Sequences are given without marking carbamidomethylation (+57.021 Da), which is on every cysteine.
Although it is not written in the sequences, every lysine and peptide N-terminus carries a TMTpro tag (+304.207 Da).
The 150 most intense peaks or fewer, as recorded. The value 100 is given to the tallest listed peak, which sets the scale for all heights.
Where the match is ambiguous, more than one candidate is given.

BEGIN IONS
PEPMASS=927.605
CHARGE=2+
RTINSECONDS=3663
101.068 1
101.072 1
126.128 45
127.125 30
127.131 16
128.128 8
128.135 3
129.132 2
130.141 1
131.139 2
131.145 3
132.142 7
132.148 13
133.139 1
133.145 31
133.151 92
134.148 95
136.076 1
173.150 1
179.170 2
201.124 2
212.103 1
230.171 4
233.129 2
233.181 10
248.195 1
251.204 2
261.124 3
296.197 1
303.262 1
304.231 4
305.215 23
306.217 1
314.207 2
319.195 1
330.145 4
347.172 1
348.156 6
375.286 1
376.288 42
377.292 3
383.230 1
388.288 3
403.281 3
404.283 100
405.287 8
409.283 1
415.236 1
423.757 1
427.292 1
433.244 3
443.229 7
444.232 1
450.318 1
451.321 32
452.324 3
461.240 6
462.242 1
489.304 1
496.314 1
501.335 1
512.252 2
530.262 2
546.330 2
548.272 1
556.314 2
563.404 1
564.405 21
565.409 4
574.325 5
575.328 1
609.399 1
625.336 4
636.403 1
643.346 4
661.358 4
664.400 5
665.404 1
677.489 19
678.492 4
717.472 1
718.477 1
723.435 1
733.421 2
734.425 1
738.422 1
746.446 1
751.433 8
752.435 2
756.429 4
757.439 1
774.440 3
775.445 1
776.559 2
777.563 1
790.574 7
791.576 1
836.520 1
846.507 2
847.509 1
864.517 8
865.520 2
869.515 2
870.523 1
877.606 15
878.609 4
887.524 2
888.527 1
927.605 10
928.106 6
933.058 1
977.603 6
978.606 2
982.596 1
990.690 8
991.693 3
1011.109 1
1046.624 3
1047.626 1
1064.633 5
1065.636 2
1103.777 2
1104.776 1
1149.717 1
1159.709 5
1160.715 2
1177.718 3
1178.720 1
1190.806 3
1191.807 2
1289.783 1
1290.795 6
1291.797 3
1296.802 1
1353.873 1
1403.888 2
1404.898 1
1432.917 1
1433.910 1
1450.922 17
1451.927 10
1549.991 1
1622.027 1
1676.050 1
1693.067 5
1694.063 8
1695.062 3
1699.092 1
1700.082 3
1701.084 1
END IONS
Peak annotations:
ion	m/z
y1+	451.321
y2+	564.405
y3+	677.489
y4+	790.574
y5+	877.606
y6+	990.690
y7+	1103.777
y8+	1190.806
y9+	1353.873
y10+	1450.922
b1+	404.283
b2+	501.335
b3+	664.400
b4+	751.433
b5+	864.517
b6+	977.603
b7+	1064.633
b8+	1177.718
b9+	1290.795
b10+	1403.888
y10-H2O+	1432.917
b4-H2O+	733.421
b5-H2O+	846.507
b7-H2O+	1046.624
b8-H2O+	1159.709
a1+	376.288
a3+	636.403
a4+	723.435
a5+	836.520
a8+	1149.717
precursor++	927.605
SI internal	201.124
PY-CO internal	233.129
PY internal	261.124
SII-H2O internal	296.197
SII internal	314.207
PYS-H2O internal	330.145
PYS internal	348.156
IISL internal	427.292
PYSI internal	461.240
PYSII internal	574.325
PYSIIS internal	661.358
Imm-Y	136.076
tag ion	305.215
tag reporter	126.128
tag reporter	127.125
tag reporter	127.131
tag reporter	128.128
tag reporter	128.135
tag reporter	129.132
tag reporter	130.141
tag reporter	131.139
tag reporter	131.145
tag reporter	132.142
tag reporter	132.148
tag reporter	133.139
tag reporter	133.145
tag reporter	133.151
tag reporter	134.148
tag ion 13C	306.217
a1+ 13C	377.292
b1+ 13C	405.287
y1+ 13C	452.324
PYSI internal 13C	462.242
y2+ 13C	565.409
PYSII internal 13C	575.328
b3+ 13C	665.404
y3+ 13C	678.492
b4-H2O+ 13C	734.425
b4+ 13C	752.435
y4+ 13C	791.576
b5-H2O+ 13C	847.509
b5+ 13C	865.520
y5+ 13C	878.609
precursor++ 13C	928.106
b6+ 13C	978.606
y6+ 13C	991.693
b7-H2O+ 13C	1047.626
b7+ 13C	1065.636
y7+ 13C	1104.776
b8-H2O+ 13C	1160.715
b8+ 13C	1178.720
y8+ 13C	1191.807
b9+ 13C	1291.797
b10+ 13C	1404.898
y10-H2O+ 13C	1433.910
y10+ 13C	1451.927
Top hit: VPYSIISLLLK (confident)
Bond coverage: 10 of 10 | Protein match: Tyrosine-protein phosphatase non-receptor type 9 (PTPN9, P43378) | Protein's organism: Homo sapiens | Precursor neutral mass: 1853.195 Da | Residues whose order the peaks leave open: none

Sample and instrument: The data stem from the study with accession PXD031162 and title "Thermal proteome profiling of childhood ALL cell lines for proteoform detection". The origin of the sample is Homo sapiens. Thermal proteome profiling of 20 childhood B cell precursor acute lymphoblastic leukemia cell lines was used to detect functional proteoform groups from peptide melting curves and to link proteoform thermal stability to drug sensitivity. Each TMTpro 16-plex set combines eight heating temperatures (41–63 °C) of two cell lines and was deeply fractionated by HiRIEF before LC-MS/MS. Protease used: trypsin. How were the spectra acquired? On Q Exactive HF, using HCD.